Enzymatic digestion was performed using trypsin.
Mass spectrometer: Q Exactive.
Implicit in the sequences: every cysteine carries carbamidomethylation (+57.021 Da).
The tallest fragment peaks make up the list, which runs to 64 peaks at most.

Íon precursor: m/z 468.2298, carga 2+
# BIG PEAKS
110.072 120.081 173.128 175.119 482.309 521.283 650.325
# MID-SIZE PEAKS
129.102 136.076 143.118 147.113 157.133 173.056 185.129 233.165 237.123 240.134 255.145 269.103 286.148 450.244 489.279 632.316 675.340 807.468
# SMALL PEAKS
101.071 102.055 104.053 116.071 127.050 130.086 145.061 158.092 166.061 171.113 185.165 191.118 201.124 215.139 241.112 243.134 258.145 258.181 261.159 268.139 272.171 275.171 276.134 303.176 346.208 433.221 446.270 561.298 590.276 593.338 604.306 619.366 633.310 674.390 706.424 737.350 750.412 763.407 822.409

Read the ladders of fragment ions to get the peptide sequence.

The precursor at m/z 468.2298, charge 2+, has a neutral mass of 934.445 Da.

From the C-terminus, the y series, with water plus one proton (19.018) as its origin:
y1 175.119: +156.101 = R
y2 303.176: +128.057 = Q
y3 450.244: +147.068 = F
y4 521.283: +71.039 = A
y5 650.325: +129.042 = E
y6 763.407: +113.082 = L/I
Last y -> MH+ (whole peptide): 172.05 = a gap that could be D + G

So far the sequence reads {172.05}LEAFQR, with masses in place of the unread parts. I and L are not distinguished.

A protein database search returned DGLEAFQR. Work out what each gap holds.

- DG: calculated 172.048, observed 172.05
Total: 934.451 Da calculated, 934.445 Da from the precursor.

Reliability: very strong
Peaks accounted for: 175.119 y(1), 303.176 y(2), 450.244 y(3), 521.283 y(4), 650.325 y(5), 763.407 y(6), 173.056 b(2), 158.092 y(1)-NH3, 286.148 y(2)-NH3, 433.221 y(3)-NH3, 632.316 y(5)-H2O, 145.061 a(2), 258.145 a(3), 101.071 imm(Q), 102.055 imm(E), 120.081 imm(F)